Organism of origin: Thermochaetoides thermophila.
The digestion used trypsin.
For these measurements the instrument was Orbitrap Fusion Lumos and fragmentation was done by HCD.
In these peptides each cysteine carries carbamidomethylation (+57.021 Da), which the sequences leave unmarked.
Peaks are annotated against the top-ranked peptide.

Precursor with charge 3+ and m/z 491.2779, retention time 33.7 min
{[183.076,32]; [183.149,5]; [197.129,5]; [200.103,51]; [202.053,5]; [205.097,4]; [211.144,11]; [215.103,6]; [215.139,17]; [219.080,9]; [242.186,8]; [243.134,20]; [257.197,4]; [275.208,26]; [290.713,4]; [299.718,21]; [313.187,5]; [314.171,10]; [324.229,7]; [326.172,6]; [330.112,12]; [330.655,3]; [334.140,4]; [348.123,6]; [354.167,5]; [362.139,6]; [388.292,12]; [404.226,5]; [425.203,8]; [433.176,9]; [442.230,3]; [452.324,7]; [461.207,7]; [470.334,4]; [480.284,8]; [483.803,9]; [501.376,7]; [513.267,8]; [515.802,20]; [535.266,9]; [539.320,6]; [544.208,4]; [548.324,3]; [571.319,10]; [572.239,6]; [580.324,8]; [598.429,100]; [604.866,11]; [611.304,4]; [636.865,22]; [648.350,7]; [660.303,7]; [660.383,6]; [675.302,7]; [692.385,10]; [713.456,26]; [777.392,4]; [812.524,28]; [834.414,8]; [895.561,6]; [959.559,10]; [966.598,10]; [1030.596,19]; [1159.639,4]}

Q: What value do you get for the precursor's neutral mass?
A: It comes to 1470.812 Da, via (m/z − 1.00728) × 3.

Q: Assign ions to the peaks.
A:
m/z 183.076: b2-17
m/z 183.149: PL-28 internal
m/z 200.103: b2
m/z 211.144: PL internal
m/z 215.103: VD internal
m/z 215.139: LE-28 internal
m/z 219.080: AM[+15.9949] internal
m/z 242.186: IK internal
m/z 243.134: LE internal
m/z 257.197: y2-18
m/z 275.208: y2
m/z 299.718: y5^2
m/z 313.187: b3
m/z 314.171: LEA internal
m/z 324.229: PLI internal
m/z 326.172: DPL internal
m/z 330.112: EAM[+15.9949]-18 internal
m/z 348.123: EAM[+15.9949] internal
m/z 362.139: M[+15.9949]VD internal
m/z 388.292: y3
m/z 425.203: b4-17
m/z 433.176: AM[+15.9949]VD internal
m/z 442.230: b4
m/z 452.324: PLIK internal
m/z 461.207: LEAM[+15.9949] internal
m/z 480.284: y8^2
m/z 483.803: y9-64^2
m/z 501.376: y4
m/z 513.267: b5
m/z 515.802: y9^2
m/z 548.324: y10-64^2
m/z 571.319: y10-18^2
m/z 580.324: y10^2
m/z 598.429: y5
m/z 604.866: y11-64^2
m/z 636.865: y11^2
m/z 660.303: b6
m/z 692.385: y12-17^2
m/z 713.456: y6
m/z 812.524: y7
m/z 895.561: y8-64
m/z 959.559: y8
m/z 966.598: y9-64
m/z 1030.596: y9
m/z 1159.639: y10

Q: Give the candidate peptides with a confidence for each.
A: AQLEAM[+15.9949]VDPLIKK [confident]
Likely co-fragmented peptide: FGELMSAAR (2+), giving b2 205.097, b3 334.140, y4 404.226, y5 535.266, y6 648.350, y7 777.392, y8 834.414